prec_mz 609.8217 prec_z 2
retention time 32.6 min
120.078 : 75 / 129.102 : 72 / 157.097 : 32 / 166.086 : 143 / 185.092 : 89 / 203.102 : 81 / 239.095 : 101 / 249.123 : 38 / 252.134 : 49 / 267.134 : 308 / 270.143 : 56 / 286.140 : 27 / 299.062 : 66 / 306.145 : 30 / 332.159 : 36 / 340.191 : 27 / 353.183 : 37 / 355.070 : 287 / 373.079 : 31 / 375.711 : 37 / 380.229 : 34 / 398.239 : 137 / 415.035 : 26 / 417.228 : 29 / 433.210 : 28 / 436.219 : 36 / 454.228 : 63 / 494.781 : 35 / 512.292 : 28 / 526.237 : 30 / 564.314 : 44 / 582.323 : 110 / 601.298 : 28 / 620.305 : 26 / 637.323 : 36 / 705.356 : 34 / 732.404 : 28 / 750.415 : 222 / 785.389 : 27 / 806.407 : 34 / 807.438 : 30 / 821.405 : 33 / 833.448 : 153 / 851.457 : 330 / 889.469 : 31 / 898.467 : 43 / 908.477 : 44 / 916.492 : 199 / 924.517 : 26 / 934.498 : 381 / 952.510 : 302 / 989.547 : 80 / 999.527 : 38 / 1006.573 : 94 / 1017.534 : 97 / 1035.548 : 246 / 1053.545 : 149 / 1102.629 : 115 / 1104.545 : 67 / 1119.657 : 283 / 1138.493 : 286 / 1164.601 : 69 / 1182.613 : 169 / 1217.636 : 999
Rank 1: KPATPSPATTTF (high, 99%)
Chemical formula: C55H87N13O18
Share of listed intensity explained: 45%
Order taken from the database: K1-T4, P5-S6
Peaks accounted for:
m/z 157.10: internal PS-CO
m/z 166.09: y1
m/z 185.09: internal PS
m/z 203.10: internal TT
m/z 249.12: y2-H2O
m/z 252.13: internal PAT-H2O
m/z 267.13: y2
m/z 270.14: internal PAT
m/z 286.14: internal TPS
m/z 340.19: b7++
m/z 353.18: internal PSPA
m/z 375.71: b8++
m/z 380.23: b4-H2O
m/z 398.24: b4
m/z 417.23: b9-H2O++
m/z 454.23: internal PATPS
m/z 564.31: b6-H2O
m/z 582.32: b6
m/z 637.32: y6
m/z 732.40: b8-H2O
m/z 750.42: b8
m/z 821.41: y8
m/z 833.45: b9-H2O
m/z 851.46: b9
m/z 924.52: a10
m/z 934.50: b10-H2O
m/z 952.51: b10
m/z 1035.55: b11-H2O

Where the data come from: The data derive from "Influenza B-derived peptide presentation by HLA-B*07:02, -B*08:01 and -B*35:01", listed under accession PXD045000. Organism of origin: Homo sapiens. Recorded for this sample: strain: C1R.B*07:02; material: B-lymphoblastoid cells; genotype: transfected with HLA-B*07:02; treatment: uninfected; extract: HLA class I peptides immunopurified with W6/32 antibody; fraction: pool 2. Protease: none. Mass spectrometer used: Q Exactive.